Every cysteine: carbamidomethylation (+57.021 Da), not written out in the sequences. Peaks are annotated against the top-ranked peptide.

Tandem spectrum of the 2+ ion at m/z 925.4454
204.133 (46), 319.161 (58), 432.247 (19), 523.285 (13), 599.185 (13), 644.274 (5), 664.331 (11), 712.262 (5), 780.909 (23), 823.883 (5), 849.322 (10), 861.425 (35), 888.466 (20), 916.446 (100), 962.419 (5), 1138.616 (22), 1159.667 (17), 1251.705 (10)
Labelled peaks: 204.133 (y2 +GK), 319.161 (y3 +D), 432.247 (y4 +I), 888.466 (y9), 1138.616 (y11 +HL), 1251.705 (y12 +I), 780.909 (y15(2+) +HGD), 599.185 (b5), 712.262 (b6 +I), 849.322 (b7 +H), 962.419 (b8 +L), 823.883 (b15(2+)), 644.274 (b12-H2O(2+)), 916.446 (parent-H2O(2+))
Interpretation: ECHGDIHLGNATLIDGK
Posterior probability: 0.99
PTMs: only the fixed ones; Elemental formula: C77H124N24O27S; Calculated monoisotopic mass: 1848.8788 Da; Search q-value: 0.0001; Protein match: Aminoglycoside phosphotransferase domain-containing protein (PP_4684, Q88DY4); Protein positions: 211-227; Observed mass: 1848.876 Da; Residues the ladder does not order: E1-C2, H3-D5, G9-L13, G16-K17

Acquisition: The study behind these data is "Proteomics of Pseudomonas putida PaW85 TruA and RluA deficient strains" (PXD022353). Derived from Pseudomonas putida KT2440. Conditions of this sample: strain: PaW85 (KT2440 isogenic); material: whole cells; genotype: truA deletion; medium: M9 glucose + casamino acids; time: mid-log phase. Digestion: trypsin. Run on LTQ Orbitrap XL.